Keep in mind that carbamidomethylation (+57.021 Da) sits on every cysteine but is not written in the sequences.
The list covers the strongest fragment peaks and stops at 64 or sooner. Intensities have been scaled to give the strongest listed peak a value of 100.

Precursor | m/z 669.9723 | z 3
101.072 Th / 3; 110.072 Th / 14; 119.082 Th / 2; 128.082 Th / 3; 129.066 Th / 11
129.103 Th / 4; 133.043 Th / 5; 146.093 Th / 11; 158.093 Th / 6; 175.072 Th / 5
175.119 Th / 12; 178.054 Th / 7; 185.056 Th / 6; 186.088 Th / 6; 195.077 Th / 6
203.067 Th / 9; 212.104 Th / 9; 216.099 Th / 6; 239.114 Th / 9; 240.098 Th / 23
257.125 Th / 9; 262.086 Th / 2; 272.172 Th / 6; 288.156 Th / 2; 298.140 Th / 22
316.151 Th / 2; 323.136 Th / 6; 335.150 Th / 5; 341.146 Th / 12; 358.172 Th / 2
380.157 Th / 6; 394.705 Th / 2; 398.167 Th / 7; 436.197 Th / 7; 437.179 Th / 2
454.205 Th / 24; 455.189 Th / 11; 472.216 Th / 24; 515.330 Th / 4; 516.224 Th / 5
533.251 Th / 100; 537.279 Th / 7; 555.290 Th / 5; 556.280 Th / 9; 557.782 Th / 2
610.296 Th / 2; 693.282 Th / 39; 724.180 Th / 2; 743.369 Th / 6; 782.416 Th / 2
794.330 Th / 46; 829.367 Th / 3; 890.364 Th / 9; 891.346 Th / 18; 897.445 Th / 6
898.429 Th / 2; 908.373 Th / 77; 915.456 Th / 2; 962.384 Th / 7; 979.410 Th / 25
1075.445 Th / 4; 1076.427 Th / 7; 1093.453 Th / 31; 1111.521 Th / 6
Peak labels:
m/z 175.119: y1 +R
m/z 335.150: y2 +C
m/z 436.197: y3 +T
m/z 533.251: y4 +P
m/z 693.282: y5 +C
m/z 794.330: y6 +T
m/z 908.373: y7 +N
m/z 979.410: y8 +A
m/z 1093.453: y9 +N
m/z 158.093: y1-17
m/z 516.224: y4-17
m/z 890.364: y7-18
m/z 891.346: y7-17
m/z 962.384: y8-17
m/z 1075.445: y9-18
m/z 1076.427: y9-17
m/z 175.072: internal-DS-28
m/z 185.056: internal-DS-18
m/z 186.088: internal-NA
m/z 203.067: internal-DS
m/z 216.099: internal-NT
m/z 262.086: internal-TC
m/z 298.140: internal-DSL-18
m/z 316.151: internal-DSL
m/z 133.043: imm. C(cam)
Assignment: (+42.01)-CLRDSLKNANTCPTCR
Est. probability: 85%
Other possibilities: CLRDSLK(+42.01)NANTCPTCR, probability 5%
Calculated mass: 2006.9084 Da
Error: -6.7 ppm
Bonds covered: 9 of 15
Taxon: Homo sapiens
Neutral mass: 2006.895 Da
Residues the ladder does not order: C1-K7

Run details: The specimen is from Homo sapiens. The sample: strain: U2OS; material: cells; method: Q Exactive HF; fraction: F1. MS/MS fragmentation: HCD.